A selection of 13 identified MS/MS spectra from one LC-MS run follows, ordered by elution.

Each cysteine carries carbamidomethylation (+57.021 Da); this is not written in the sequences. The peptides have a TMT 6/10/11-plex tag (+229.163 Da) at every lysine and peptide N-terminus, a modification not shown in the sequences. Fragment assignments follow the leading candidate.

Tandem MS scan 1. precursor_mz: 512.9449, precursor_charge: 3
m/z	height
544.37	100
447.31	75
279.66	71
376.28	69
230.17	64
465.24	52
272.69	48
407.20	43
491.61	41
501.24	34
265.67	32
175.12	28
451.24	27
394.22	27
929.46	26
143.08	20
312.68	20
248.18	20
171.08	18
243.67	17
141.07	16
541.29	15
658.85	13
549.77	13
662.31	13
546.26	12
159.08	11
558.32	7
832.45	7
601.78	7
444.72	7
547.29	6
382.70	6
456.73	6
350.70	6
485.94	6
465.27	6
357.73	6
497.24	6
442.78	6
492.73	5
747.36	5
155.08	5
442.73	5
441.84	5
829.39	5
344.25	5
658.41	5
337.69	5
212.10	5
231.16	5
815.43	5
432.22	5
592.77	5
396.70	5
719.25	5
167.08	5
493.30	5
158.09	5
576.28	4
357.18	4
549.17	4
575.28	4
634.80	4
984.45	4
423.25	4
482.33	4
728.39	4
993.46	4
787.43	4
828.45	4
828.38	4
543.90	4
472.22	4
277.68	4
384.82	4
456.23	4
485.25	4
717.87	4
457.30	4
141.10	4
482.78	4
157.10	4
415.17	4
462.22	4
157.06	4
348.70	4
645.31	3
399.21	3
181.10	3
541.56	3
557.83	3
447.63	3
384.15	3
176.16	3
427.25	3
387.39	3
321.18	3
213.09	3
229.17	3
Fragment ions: 376.28 y1+; 447.31 y2+; 544.37 y3+; 272.69 y3++; 658.41 y4+; 576.28 y9++; 558.32 b3+; 279.66 b3++; 396.70 b5++; 993.46 b7+; 497.24 b7++; 541.29 b3-NH3+; 728.39 b5-CH4SO+; 815.43 b6-CH4SO+; 929.46 b7-CH4SO+; 491.61 precursor-CH4SO+++; 230.17 whole tag
Peptide: RGDM(+15.99)SSNPAK [99%]
PTMs: oxidation on M4
Elemental formula: C57[13C]8H111N17[15N]2O21S

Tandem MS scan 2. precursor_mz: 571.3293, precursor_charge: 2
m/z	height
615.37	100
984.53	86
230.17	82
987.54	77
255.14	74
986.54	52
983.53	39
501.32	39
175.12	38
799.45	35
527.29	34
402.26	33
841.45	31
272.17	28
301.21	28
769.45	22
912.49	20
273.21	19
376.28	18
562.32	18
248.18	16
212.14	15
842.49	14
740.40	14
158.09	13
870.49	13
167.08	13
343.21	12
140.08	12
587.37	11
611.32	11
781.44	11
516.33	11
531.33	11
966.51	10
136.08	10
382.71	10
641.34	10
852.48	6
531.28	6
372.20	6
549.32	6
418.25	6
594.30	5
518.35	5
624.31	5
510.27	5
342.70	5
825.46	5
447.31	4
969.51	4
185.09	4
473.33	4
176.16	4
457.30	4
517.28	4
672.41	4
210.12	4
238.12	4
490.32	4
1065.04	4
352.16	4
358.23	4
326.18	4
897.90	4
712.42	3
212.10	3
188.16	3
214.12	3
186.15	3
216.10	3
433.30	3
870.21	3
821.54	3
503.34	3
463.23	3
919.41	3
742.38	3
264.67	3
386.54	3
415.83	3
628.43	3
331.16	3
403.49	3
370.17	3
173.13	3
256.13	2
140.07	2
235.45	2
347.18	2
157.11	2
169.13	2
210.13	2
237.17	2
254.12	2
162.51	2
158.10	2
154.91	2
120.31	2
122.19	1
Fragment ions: 175.12 y1+; 272.17 y2+; 343.21 y3+; 527.29 y5+; 641.34 y6+; 740.40 y7+; 841.45 y8+; 301.21 b1+; 402.26 b2+; 501.32 b3+; 615.37 b4+; 712.42 b5+; 799.45 b6+; 870.49 b7+; 157.11 y1-H2O+; 158.09 y1-NH3+; 255.14 y2-NH3+; 326.18 y3-NH3+; 510.27 y5-NH3+; 624.31 y6-NH3+; 781.44 b6-H2O+; 852.48 b7-H2O+; 273.21 a1+; 473.33 a3+; 587.37 a4+; 842.49 a7+; 562.32 precursor-H2O++; 167.08 int. PS-H2O; 185.09 int. PS; 212.10 int. NP; 214.12 int. VN; 238.12 int. PSA-H2O; 256.13 int. PSA; 370.17 int. NPSA; 230.17 whole tag
Peptide: ATVNPSAPR [99%]
PTMs: only the fixed ones
Elemental formula: C46[13C]4H85N14[15N]O15

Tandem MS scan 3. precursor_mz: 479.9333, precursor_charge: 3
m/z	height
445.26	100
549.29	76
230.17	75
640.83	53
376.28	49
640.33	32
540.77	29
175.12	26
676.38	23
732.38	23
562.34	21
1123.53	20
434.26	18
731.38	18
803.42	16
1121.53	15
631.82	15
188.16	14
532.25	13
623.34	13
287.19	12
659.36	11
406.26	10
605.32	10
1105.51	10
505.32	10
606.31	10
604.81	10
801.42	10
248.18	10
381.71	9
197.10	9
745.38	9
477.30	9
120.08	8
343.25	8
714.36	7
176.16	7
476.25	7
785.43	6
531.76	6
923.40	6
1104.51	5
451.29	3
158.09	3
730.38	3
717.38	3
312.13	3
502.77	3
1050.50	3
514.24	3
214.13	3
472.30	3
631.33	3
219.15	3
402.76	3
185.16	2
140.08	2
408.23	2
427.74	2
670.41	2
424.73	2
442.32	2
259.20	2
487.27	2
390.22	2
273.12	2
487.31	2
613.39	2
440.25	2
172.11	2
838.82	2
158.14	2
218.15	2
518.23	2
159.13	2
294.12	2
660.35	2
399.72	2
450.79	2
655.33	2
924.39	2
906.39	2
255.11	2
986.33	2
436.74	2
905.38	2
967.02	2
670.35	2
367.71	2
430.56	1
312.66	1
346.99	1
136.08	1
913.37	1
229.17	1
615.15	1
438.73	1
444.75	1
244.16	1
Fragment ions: 376.28 y1+; 505.32 y2+; 562.34 y3+; 676.38 y4+; 445.26 y6++; 502.77 y7++; 287.19 b1+; 434.26 b2+; 549.29 b3+; 606.31 b4+; 381.71 b5++; 438.73 b6++; 531.76 b8++; 487.31 y2-H2O+; 244.16 y2-H2O++; 659.36 y4-NH3+; 408.23 y5-NH3++; 436.74 y6-NH3++; 745.38 b5-NH3+; 259.20 a1+; 406.26 a2+; 214.13 int. GR; 120.08 immonium F; 230.17 whole tag
Peptide: GFDGRNGEK [99%]
PTMs: only the fixed ones
Elemental formula: C56[13C]8H102N16[15N]2O19

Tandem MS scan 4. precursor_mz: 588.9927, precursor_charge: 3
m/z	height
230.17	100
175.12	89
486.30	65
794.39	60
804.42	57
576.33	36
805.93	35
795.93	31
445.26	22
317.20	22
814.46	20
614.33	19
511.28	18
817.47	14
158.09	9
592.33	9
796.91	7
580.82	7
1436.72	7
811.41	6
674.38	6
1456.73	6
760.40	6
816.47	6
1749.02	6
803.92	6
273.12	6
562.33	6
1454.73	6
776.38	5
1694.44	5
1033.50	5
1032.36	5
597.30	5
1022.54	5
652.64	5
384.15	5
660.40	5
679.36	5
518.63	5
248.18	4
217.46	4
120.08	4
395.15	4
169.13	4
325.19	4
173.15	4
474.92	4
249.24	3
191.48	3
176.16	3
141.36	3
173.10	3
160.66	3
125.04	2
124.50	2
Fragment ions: 175.12 y1+; 614.33 y5+; 486.30 y6++; 317.20 b1+; 445.26 b2+; 592.33 b3+; 679.36 b4+; 794.39 b5+; 576.33 b6++; 674.38 b8++; 795.93 b10++; 158.09 y1-NH3+; 273.12 y2-NH3+; 597.30 y5-NH3+; 776.38 b5-H2O+; 325.19 int. PVQ; 120.08 immonium F; 230.17 whole tag
Peptide: SQFSDKPVQDR [99%]
PTMs: only the fixed ones
Elemental formula: C71[13C]8H127N19[15N]2O24

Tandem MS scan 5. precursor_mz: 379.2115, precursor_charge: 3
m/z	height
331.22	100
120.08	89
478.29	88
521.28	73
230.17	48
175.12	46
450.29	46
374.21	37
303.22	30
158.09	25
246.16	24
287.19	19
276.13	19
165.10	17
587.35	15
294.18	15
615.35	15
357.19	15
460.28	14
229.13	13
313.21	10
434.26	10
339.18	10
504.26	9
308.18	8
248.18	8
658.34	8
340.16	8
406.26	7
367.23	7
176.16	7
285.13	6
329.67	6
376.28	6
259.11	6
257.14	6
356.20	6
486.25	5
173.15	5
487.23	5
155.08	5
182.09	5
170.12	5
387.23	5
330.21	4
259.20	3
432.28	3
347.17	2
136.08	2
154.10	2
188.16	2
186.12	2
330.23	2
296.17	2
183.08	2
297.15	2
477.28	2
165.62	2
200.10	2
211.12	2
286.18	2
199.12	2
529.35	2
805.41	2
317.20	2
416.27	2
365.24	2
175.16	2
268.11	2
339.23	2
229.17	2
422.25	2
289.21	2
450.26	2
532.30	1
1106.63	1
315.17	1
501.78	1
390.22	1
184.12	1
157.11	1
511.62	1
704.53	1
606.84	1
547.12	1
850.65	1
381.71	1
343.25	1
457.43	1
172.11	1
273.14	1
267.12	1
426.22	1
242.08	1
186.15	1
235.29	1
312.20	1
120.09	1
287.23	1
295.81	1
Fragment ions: 175.12 y1+; 246.16 y2+; 374.21 y3+; 521.28 y4+; 658.34 y5+; 329.67 y5++; 805.41 y6+; 331.22 b1+; 478.29 b2+; 615.35 b3+; 308.18 b3++; 381.71 b4++; 157.11 y1-H2O+; 158.09 y1-NH3+; 229.13 y2-NH3+; 356.20 y3-H2O+; 357.19 y3-NH3+; 504.26 y4-NH3+; 460.28 b2-H2O+; 303.22 a1+; 450.29 a2+; 587.35 a3+; 172.11 int. QA-CO; 200.10 int. QA; 257.14 int. FH-CO; 276.13 int. FQ; 285.13 int. FH; 347.17 int. FQA; 120.08 immonium F; 230.17 whole tag
Peptide: TFHFQAR [99%]
PTMs: only the fixed ones
Elemental formula: C50[13C]4H79N14[15N]O12

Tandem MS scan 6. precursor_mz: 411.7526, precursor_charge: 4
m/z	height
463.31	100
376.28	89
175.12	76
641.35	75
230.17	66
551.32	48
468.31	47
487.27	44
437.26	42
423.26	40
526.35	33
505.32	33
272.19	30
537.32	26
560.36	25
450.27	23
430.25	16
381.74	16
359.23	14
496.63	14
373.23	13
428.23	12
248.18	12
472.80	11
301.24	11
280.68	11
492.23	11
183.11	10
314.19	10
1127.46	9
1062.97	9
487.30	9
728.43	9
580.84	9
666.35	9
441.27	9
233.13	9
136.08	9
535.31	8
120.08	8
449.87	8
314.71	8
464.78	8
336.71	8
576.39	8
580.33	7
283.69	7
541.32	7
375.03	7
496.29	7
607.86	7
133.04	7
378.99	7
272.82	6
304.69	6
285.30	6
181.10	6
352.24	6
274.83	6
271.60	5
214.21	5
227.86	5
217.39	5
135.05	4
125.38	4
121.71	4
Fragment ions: 175.12 y1+; 272.19 y4++; 336.71 y5++; 450.27 y7++; 580.33 y9++; 373.23 b4++; 437.26 b5++; 551.32 b7++; 607.86 b8++; 314.19 y2-NH3+; 526.35 y4-NH3+; 441.27 y7-H2O++; 468.31 b2-NH3+; 728.43 b4-NH3+; 301.24 a1+; 136.08 immonium Y; 230.17 whole tag; 580.84 y9++ isotope
Peptide: VRPYQVELVRR [99%]
PTMs: only the fixed ones
Elemental formula: C71[13C]4H127N22[15N]O18

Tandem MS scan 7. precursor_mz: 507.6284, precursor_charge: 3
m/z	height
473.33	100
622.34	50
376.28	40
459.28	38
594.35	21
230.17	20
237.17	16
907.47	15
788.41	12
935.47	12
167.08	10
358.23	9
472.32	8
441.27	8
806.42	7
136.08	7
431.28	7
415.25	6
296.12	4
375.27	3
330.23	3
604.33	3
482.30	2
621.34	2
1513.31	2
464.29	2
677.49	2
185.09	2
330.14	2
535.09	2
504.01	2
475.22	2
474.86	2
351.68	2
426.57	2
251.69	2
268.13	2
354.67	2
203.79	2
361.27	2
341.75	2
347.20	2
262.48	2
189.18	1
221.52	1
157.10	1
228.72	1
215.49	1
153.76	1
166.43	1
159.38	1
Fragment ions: 376.28 y1+; 473.33 y2+; 237.17 y2++; 358.23 b2+; 459.28 b3+; 622.34 b4+; 806.42 b6+; 935.47 b7+; 441.27 b3-H2O+; 604.33 b4-H2O+; 788.41 b6-H2O+; 330.23 a2+; 431.28 a3+; 594.35 a4+; 907.47 a7+; 157.10 int. PS-CO; 167.08 int. PS-H2O; 185.09 int. PS; 136.08 immonium Y; 230.17 whole tag
Peptide: GATYPSEIPK [99%]
PTMs: only the fixed ones
Elemental formula: C64[13C]8H115N13[15N]2O20

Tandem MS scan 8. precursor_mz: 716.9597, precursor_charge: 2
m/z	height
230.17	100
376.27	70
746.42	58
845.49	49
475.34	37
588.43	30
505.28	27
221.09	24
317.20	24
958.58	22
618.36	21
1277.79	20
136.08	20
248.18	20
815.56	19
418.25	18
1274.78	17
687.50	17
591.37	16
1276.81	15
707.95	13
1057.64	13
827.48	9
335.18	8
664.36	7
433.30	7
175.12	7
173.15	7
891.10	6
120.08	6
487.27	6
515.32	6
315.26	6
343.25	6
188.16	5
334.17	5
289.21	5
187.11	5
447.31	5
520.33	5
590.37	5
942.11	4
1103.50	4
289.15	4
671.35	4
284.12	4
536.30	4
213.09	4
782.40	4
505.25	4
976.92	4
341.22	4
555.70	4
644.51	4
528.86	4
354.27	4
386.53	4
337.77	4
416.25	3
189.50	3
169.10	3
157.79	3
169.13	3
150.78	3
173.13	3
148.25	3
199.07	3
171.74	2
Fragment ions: 376.27 y1+; 475.34 y2+; 588.43 y3+; 687.50 y4+; 815.56 y5+; 317.20 b1+; 418.25 b2+; 505.28 b3+; 618.36 b4+; 746.42 b5+; 845.49 b6+; 958.58 b7+; 1057.64 b8+; 487.27 b3-H2O+; 827.48 b6-H2O+; 289.21 a1+; 590.37 a4+; 707.95 precursor-H2O++; 341.22 int. IQV; 230.17 whole tag
Peptide: STSIQVIVK [99%]
PTMs: only the fixed ones
Elemental formula: C59[13C]8H119N13[15N]2O18

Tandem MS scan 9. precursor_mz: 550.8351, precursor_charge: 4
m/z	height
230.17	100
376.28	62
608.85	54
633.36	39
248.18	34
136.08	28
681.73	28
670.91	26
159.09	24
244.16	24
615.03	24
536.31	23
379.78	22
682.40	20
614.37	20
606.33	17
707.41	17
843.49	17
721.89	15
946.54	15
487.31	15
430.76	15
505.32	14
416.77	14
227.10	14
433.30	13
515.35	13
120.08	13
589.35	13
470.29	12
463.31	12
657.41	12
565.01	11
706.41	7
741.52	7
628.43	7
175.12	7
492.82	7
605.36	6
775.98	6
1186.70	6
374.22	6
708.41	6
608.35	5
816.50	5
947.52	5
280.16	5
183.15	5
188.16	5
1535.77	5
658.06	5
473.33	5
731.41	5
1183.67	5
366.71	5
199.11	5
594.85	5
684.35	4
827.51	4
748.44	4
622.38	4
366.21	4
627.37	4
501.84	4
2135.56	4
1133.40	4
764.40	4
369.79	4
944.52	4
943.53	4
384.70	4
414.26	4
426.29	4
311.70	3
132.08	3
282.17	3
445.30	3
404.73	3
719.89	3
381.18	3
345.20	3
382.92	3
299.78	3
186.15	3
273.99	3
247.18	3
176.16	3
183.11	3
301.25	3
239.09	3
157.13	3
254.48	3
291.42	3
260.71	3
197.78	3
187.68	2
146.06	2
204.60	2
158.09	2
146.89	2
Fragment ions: 376.28 y1+; 379.78 y4++; 492.82 y6++; 614.37 y8++; 670.91 y9++; 775.98 y11++; 244.16 b2++; 374.22 b4++; 430.76 b5++; 487.31 b6++; 608.85 b8++; 721.89 b10++; 515.35 y2-NH3+; 628.43 y3-NH3+; 741.52 y4-NH3+; 605.36 y8-H2O++; 470.29 b2-NH3+; 633.36 b3-NH3+; 843.49 b5-NH3+; 622.38 a3+; 136.08 immonium Y; 230.17 whole tag
Peptide: TRYPILENPEILRK [99%]
PTMs: only the fixed ones
Elemental formula: C95[13C]8H172N24[15N]2O26

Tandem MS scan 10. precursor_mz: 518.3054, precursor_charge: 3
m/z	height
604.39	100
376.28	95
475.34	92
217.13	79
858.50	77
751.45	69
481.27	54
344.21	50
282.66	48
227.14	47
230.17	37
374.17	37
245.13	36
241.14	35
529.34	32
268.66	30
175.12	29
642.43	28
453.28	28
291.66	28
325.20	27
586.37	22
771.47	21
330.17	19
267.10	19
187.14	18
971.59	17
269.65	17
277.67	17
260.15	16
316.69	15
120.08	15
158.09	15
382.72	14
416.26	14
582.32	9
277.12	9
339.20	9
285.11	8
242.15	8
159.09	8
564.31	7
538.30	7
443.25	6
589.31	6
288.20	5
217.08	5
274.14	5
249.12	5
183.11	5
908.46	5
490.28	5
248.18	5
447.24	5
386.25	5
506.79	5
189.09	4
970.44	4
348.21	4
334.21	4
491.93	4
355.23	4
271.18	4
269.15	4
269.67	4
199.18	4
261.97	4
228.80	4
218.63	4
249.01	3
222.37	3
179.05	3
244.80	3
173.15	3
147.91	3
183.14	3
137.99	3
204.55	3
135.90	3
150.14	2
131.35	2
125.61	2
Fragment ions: 175.12 y1+; 288.20 y2+; 416.26 y3+; 529.34 y4+; 642.43 y5+; 771.47 y6+; 858.50 y7+; 971.59 y8+; 344.21 b1+; 481.27 b2+; 241.14 b2++; 582.32 b3+; 291.66 b3++; 348.21 b4++; 158.09 y1-NH3+; 271.18 y2-NH3+; 564.31 b3-H2O+; 282.66 b3-H2O++; 339.20 b4-H2O++; 382.72 b5-H2O++; 447.24 b6-H2O++; 453.28 a2+; 330.17 int. LSE; 355.23 int. LLQ; 443.25 int. LSEL; 230.17 whole tag
Peptide: NHTLSELLQLR [99%]
PTMs: only the fixed ones
Elemental formula: C65[13C]4H118N19[15N]O20

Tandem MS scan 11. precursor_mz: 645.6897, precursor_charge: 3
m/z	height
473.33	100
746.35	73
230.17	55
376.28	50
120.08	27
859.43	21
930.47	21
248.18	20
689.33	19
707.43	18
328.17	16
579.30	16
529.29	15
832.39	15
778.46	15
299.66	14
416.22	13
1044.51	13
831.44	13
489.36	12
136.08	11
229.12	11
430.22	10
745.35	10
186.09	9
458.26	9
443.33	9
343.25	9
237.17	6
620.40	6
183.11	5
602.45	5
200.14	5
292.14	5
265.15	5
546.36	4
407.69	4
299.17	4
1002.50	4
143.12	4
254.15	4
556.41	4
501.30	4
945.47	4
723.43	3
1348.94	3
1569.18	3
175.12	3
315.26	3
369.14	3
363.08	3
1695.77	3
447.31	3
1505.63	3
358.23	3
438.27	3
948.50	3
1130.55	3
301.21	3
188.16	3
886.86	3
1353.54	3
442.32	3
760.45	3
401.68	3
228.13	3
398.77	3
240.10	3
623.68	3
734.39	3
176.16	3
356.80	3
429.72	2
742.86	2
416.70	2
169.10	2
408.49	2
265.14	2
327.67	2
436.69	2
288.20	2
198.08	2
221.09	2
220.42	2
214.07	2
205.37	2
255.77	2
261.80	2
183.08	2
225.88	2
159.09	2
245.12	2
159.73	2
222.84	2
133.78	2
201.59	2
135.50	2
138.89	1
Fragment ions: 376.28 y1+; 473.33 y2+; 237.17 y2++; 620.40 y3+; 707.43 y4+; 778.46 y5+; 458.26 b2+; 529.29 b3+; 689.33 b4+; 746.35 b5+; 859.43 b6+; 930.47 b7+; 1044.51 b8+; 501.30 a3+; 831.44 a6+; 186.09 int. NA; 200.14 int. NL-CO; 228.13 int. NL; 299.17 int. IAN; 120.08 immonium F; 230.17 whole tag
Peptide: NNACGIANLASFPK [99%]
PTMs: only the fixed ones
Elemental formula: C79[13C]8H141N21[15N]2O24S

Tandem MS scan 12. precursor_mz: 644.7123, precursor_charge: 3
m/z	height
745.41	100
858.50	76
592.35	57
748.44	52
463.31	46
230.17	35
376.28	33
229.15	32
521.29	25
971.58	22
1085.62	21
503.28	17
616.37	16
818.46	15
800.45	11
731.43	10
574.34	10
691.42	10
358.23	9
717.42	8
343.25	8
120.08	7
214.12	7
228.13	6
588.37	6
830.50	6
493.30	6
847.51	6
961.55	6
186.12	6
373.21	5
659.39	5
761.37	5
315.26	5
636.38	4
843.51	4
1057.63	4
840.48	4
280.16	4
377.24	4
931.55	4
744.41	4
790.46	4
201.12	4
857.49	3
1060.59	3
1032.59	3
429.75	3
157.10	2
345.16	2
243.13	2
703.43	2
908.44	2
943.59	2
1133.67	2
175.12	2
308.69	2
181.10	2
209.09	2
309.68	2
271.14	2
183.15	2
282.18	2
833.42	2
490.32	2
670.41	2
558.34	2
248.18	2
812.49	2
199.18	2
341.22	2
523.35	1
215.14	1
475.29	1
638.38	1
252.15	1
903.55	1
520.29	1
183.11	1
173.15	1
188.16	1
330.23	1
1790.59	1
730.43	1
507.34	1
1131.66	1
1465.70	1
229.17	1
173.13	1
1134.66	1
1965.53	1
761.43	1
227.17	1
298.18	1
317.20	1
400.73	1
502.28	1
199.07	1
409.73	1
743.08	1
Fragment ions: 376.28 y1+; 463.31 y2+; 592.35 y3+; 691.42 y4+; 748.44 y5+; 847.51 y6+; 961.55 y7+; 343.25 b1+; 503.28 b2+; 616.37 b3+; 745.41 b4+; 858.50 b5+; 971.58 b6+; 1085.62 b7+; 574.34 y3-H2O+; 730.43 y5-H2O+; 840.48 b5-H2O+; 315.26 a1+; 475.29 a2+; 588.37 a3+; 717.42 a4+; 830.50 a5+; 943.59 a6+; 1057.63 a7+; 157.10 int. VG; 186.12 int. NV-CO; 199.18 int. LL-CO; 214.12 int. NV; 215.14 int. LE-CO; 227.17 int. LL; 228.13 int. LN; 243.13 int. LE; 271.14 int. NVG; 341.22 int. LLN; 230.17 whole tag
Peptide: LCLELLNVGVESK [99%]
PTMs: only the fixed ones
Elemental formula: C80[13C]8H152N18[15N]2O25S

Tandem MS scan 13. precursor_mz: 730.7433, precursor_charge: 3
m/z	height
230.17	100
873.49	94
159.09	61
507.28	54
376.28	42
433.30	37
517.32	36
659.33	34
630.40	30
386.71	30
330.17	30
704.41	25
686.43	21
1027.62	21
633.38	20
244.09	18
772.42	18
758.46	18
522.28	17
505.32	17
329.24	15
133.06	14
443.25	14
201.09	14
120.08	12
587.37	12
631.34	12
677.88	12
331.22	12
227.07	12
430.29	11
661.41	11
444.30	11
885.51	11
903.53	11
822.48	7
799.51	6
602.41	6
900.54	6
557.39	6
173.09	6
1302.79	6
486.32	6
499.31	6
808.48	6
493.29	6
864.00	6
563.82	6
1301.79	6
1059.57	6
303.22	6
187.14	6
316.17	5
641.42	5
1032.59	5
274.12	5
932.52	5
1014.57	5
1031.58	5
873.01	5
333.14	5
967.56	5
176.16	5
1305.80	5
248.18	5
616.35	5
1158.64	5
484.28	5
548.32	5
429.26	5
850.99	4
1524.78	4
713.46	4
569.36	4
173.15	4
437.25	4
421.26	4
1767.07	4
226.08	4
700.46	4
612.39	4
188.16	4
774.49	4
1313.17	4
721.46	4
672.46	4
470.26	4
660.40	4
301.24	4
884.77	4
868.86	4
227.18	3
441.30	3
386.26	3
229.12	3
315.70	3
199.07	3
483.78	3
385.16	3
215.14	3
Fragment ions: 133.06 y1+; 333.14 y3+; 1032.59 y7+; 329.24 b1+; 430.29 b2+; 517.32 b3+; 630.40 b4+; 758.46 b5+; 873.49 b6+; 1059.57 b7+; 1158.64 b8+; 822.48 b10++; 873.01 b11++; 244.09 y2-H2O+; 1014.57 y7-H2O+; 499.31 b3-H2O+; 612.39 b4-H2O+; 864.00 b11-H2O++; 301.24 a1+; 602.41 a4+; 1031.58 a7+; 569.36 int. QKT-H2O; 587.37 int. QKT; 700.46 int. QKTI; 159.09 immonium W; 230.17 whole tag
Peptide: VTSIQDWVQKTIAEN [99%]
PTMs: only the fixed ones
Elemental formula: C92[13C]8H162N22[15N]2O30

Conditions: This one is from Homo sapiens. Digested with trypsin. Mass spectrometer Q Exactive, fragmentation HCD.